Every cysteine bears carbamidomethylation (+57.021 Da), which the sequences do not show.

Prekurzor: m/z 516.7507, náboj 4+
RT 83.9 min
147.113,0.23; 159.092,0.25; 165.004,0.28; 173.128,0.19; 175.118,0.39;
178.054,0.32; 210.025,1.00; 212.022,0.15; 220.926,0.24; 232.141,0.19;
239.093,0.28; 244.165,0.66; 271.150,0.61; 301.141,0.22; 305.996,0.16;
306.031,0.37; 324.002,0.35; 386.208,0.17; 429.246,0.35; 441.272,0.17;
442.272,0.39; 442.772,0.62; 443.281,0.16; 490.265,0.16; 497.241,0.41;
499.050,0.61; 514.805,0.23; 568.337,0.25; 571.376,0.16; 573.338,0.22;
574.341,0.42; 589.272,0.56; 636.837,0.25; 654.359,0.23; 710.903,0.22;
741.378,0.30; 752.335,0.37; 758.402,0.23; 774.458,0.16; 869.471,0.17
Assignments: [(147.113, "y_1 +K"), (244.165, "y_2 +P"), (429.246, "y_4 +GQ"), (589.272, "y_5 +C"), (752.335, "y_6 +Y"), (271.150, "b_2 +RN"), (497.241, "b_4 +PE"), (741.378, "b_6 +ML"), (869.471, "b_7 +K"), (490.265, "b_8-H2O²⁺"), (159.092, "immonium W")]
Possible peptides:
1) RNPEMLKQWEYCGQPK (very strong)
Mods: only the fixed ones | Calculated monoisotopic mass: 2062.9717 Da | Intensity explained: 32% | From protein: Peptidyl-tRNA hydrolase 2, mitochondrial (PTRH2, Q9Y3E5)

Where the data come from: Organisms in this study: Homo sapiens and Mus musculus. Digested with trypsin. MS used: Q Exactive.